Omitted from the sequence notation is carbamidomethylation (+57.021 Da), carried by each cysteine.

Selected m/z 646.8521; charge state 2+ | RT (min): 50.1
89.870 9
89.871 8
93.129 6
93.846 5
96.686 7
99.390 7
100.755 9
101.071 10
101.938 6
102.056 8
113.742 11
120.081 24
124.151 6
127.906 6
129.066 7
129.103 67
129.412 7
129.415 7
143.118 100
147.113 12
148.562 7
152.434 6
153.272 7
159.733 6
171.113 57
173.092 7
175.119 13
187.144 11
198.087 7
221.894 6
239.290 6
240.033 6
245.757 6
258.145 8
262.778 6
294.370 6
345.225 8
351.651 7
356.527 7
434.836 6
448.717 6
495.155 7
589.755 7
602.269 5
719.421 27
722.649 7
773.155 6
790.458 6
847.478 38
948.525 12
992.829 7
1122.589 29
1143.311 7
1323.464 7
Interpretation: AVSSTGAQFVVAR
P(correct): 0.99
Modified residues: none
Calculated monoisotopic mass: 1291.6884 Da
Precursor mass error: +0.9 ppm
Share of listed intensity explained: 49%
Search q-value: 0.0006
Residues the ladder does not order: A1-V2, Q8-V10, V11-A12
Matched peaks:
89.870 9 none
89.871 8 none
93.129 6 none
93.846 5 none
96.686 7 none
99.390 7 none
100.755 9 none
101.071 10 imm. Q
101.938 6 none
102.056 8 none
113.742 11 none
120.081 24 imm. F
124.151 6 none
127.906 6 none
129.066 7 int GA
129.103 67 none
129.412 7 none
129.415 7 none
143.118 100 a2
147.113 12 none
148.562 7 none
152.434 6 none
153.272 7 none
159.733 6 none
171.113 57 b2
173.092 7 none
175.119 13 y1
187.144 11 none
198.087 7 none
221.894 6 none
239.290 6 none
240.033 6 none
245.757 6 none
258.145 8 b3
262.778 6 none
294.370 6 none
345.225 8 y3
351.651 7 none
356.527 7 none
434.836 6 none
448.717 6 none
495.155 7 none
589.755 7 none
602.269 5 none
719.421 27 y6
722.649 7 none
773.155 6 none
790.458 6 y7
847.478 38 y8
948.525 12 y9
992.829 7 none
1122.589 29 y11
1143.311 7 none
1323.464 7 none

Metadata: For digestion, trypsin was used. Acquisition instrument: Q Exactive.